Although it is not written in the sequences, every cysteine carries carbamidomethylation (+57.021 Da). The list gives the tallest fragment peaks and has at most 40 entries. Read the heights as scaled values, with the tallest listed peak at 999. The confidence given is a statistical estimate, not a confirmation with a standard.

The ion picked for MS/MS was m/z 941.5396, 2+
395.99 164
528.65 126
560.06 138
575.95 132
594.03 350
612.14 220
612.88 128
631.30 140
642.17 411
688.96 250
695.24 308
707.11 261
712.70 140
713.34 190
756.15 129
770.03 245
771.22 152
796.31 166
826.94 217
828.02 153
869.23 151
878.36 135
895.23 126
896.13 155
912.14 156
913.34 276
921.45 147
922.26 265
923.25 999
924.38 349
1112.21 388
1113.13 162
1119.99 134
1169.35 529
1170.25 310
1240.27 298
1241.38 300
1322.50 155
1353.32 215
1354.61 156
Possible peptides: {"ASGELALAGGLPTIAGTAIAK": "90%"}
PTMs: none; Monoisotopic mass: 1881.0571 Da; Backbone bonds with an ion: 8 of 20; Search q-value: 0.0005; Neutral mass: 1881.065 Da; Residues the ladder does not order: A1-L5, L11-I14, G16-K21
Peaks accounted for: y6 = 560.06, y7 = 631.30, b7 = 642.17, b8-H2O = 695.24, y16^2 = 712.70, b9 = 770.03, b9+i = 771.22, b10 = 826.94, a11 = 912.14, b11-H2O = 922.26, y12 = 1112.21, y12+i = 1113.13, y13 = 1169.35, y13+i = 1170.25, y14 = 1240.27, b15 = 1322.50, y15 = 1353.32

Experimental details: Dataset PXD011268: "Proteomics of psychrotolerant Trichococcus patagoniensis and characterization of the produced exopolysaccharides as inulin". organism=Trichococcus patagoniensis. Sample details: strain: DSM 18806T; material: cells; treatment: growth at 0 °C; extract: French press lysate, in-gel tryptic digest; fraction: gel slice c. For digestion, trypsin was used. These are CID spectra acquired on LTQ Orbitrap. Expect fragment mass errors of up to 0.5 m/z.